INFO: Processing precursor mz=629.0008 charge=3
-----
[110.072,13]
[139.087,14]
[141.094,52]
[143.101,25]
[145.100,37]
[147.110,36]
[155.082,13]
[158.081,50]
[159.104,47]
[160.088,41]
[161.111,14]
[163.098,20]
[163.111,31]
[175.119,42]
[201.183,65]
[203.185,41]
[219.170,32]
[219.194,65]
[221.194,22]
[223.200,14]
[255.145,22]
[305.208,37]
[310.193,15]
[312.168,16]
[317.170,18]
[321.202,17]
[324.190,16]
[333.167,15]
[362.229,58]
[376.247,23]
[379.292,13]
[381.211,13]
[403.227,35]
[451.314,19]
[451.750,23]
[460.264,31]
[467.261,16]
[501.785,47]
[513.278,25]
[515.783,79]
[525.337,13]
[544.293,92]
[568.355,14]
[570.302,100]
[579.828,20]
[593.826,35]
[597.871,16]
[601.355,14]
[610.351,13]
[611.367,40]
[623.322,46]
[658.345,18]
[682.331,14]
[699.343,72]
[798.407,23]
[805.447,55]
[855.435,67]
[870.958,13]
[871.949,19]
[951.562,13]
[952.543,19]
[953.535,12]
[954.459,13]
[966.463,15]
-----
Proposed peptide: (itraq8)-RGETGPQGVEGPSGPR
Confidence: 0.99
Alternative assignments: none
Chemical formula: C71[13C]7H129N26[15N]O27; Precursor mass error: +2.6 ppm; Intensity explained: 40%; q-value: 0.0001; Protein match: Fibril-forming collagen alpha chain-like (C7M84_006818, A0A423TE44); Taxon: Penaeus vannamei; Measured neutral mass: 1883.981 Da; Order not fixed by the main ion series: R1-E3, T4-G5, P12-P15
Fragment annotation: {"570.302": "y6", "544.293": "b8++", "515.783": "b7++", "699.343": "y7", "855.435": "y9", "805.447": "b5", "623.322": "p-NH3+++", "175.119": "y1", "593.826": "b9++", "403.227": "b5++", "513.278": "y5", "451.750": "b6++", "798.407": "y8", "255.145": "y2-NH3", "658.345": "b10++", "312.168": "y3-NH3", "324.190": "b3++", "966.463": "y10-NH3"}

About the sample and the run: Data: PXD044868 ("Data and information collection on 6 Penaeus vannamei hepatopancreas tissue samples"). The origin of the sample is Penaeus vannamei. Sample conditions: material: hepatopancreas; treatment: white spot syndrome virus infection; time: 12 h post infection. Proteins were subjected to digestion with trypsin. Instrument for these spectra: Q Exactive HF.